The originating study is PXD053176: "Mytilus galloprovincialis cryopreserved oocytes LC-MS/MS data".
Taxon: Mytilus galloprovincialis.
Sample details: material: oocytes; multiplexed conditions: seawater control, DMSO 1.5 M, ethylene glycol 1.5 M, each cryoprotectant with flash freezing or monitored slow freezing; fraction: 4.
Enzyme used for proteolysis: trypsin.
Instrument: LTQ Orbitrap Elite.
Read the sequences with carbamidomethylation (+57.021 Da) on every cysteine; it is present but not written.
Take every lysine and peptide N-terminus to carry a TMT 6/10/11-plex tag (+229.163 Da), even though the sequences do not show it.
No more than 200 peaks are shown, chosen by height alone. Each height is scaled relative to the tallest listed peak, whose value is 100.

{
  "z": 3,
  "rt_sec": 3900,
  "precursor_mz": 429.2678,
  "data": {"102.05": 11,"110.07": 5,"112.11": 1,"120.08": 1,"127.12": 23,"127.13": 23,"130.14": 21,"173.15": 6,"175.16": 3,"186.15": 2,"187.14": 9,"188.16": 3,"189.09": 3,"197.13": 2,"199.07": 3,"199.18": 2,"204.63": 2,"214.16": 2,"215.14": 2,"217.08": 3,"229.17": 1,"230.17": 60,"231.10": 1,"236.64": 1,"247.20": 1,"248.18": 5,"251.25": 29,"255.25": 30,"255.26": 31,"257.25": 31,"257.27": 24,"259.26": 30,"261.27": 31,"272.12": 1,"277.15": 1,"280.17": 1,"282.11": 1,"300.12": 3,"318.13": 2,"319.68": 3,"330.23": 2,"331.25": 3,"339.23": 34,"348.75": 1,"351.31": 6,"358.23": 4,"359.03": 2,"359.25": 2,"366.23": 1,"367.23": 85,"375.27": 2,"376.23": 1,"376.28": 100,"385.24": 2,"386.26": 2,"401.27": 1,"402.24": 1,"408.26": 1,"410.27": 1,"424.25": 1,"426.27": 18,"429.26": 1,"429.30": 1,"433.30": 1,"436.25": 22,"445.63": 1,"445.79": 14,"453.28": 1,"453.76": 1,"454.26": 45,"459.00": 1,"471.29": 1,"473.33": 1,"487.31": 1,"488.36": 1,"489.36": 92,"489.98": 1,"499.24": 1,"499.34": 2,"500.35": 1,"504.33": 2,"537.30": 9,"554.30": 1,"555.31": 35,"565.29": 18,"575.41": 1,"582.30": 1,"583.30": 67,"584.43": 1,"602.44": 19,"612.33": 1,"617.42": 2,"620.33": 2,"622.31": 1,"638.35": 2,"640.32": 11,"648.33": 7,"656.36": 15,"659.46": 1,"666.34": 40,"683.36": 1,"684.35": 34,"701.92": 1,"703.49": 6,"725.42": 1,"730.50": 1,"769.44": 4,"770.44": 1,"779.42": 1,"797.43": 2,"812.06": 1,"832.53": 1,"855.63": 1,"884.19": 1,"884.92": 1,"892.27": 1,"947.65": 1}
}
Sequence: HSETLLK
Probability: 99%
Formula: C52[13C]8H102N12[15N]2O16
Theoretical neutral mass: 1284.7807 Da
Precursor mass error: +0.7 ppm
Intensity explained: 70%
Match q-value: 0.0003
Order not shown by the fragments: none
Ions assigned: 376.28 y(1) | 489.36 y(2) | 367.23 b(1) | 583.30 b(3) | 230.17 cleaved tag | 454.26 b(2) | 666.34 b(4)-H2O | 555.31 a(3) | 339.23 a(1) | 684.35 b(4) | 127.12 reporter ion | 127.13 reporter ion | 436.25 b(2)-H2O | 130.14 reporter ion | 602.44 y(3) | 565.29 b(3)-H2O | 426.27 a(2) | 656.36 a(4) | 102.05 imm E | 187.14 internal-TL-CO | 703.49 y(4) | 110.07 imm H | 769.44 a(5) | 199.07 internal-SE-H2O | 300.12 internal-SET-H2O | 217.08 internal-SE | 189.09 internal-SE-CO | 197.13 internal-TL-H2O | 359.25 y(1)-NH3 | 215.14 internal-TL | 318.13 internal-SET | 797.43 b(5) | 779.42 b(5)-H2O | 231.10 internal-ET | 408.26 y(5)-NH3++ | 832.53 y(5) | 429.26 prec+++ | 584.43 y(3)-H2O | 770.44 a(5) isotope